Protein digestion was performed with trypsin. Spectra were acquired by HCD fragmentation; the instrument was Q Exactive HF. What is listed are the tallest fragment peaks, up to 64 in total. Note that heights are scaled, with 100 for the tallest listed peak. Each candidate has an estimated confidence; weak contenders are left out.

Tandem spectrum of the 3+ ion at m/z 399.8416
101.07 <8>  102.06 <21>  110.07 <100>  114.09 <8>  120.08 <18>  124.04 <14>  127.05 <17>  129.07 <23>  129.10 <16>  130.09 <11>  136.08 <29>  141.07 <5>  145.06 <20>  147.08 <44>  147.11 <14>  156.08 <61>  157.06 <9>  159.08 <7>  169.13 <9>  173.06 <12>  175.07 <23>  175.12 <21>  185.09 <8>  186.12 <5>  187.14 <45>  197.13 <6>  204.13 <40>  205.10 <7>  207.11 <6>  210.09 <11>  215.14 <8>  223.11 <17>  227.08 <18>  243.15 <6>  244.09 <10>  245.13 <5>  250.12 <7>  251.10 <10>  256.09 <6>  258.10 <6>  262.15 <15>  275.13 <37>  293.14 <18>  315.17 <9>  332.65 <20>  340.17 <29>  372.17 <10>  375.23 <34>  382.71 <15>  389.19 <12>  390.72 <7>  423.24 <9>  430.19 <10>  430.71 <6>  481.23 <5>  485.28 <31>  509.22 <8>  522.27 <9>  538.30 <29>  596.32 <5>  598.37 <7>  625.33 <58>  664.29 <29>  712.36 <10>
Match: DGM(ox)TISFHHH
Estimated confidence: confident, 99%
Mass error: -0.3 ppm
Stretches of unproven order: D1-G2, M3-T4, S6-F7
Peak annotations: y1 +H 156.08, y2 +H 293.14, y3 +H 430.19, y5 +SF 664.29, y5++ 332.65, y6++ +I 389.19, b2 +DG 173.06, y2-H2O 275.13, y7-H2O++ 430.71, b3-CH4SO 256.09, a2 145.06, int. SFH 372.17, int. SFHH 509.22, immonium H 110.07, immonium F 120.08